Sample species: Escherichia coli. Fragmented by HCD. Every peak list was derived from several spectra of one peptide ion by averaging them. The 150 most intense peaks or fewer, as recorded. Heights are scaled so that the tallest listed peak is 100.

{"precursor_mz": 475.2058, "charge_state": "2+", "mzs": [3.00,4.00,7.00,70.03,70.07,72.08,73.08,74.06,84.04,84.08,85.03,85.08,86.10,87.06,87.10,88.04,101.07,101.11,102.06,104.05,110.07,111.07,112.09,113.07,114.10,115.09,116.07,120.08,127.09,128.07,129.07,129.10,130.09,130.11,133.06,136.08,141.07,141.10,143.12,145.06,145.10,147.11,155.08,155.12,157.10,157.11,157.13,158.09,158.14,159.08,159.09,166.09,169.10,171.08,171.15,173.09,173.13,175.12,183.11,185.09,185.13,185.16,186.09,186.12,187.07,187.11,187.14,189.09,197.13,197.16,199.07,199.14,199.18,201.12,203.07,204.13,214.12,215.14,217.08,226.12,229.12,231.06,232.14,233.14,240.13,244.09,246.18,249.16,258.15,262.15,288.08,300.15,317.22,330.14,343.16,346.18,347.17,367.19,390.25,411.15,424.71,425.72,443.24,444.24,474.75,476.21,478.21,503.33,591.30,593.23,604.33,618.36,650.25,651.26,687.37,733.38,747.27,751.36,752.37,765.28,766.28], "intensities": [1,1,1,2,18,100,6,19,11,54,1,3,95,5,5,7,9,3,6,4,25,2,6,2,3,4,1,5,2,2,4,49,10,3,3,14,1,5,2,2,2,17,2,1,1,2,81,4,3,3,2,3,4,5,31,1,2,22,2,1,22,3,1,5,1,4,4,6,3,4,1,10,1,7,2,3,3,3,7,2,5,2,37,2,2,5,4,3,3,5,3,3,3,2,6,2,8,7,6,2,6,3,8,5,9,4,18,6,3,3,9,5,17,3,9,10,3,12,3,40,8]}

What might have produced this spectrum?
1. ALDGDMN[Deamidated]GR (near certain, 99%)

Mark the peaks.
86.10 -> L/I immonium; 157.13 -> a2; 765.28 -> y7; 232.14 -> y2; 175.12 -> y1; 185.13 -> b2; 478.21 -> y4; 650.25 -> y6; 766.28 -> y7 13C; 347.17 -> y3; 88.04 -> D immonium; 112.09 -> R-NH3 immonium; 87.10 -> L/I immonium 13C; 104.05 -> M immonium; 158.09 -> y1-NH3; 158.14 -> a2 13C; 300.15 -> b3; 651.26 -> y6 13C; 593.23 -> y5; 288.08 -> int(DGD); 747.27 -> y7-H2O; 233.14 -> y2 13C; 330.14 -> y3-NH3; 157.11 -> y1-H2O

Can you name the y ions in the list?
y1, y2, y3, y4, y5, y6 and y7.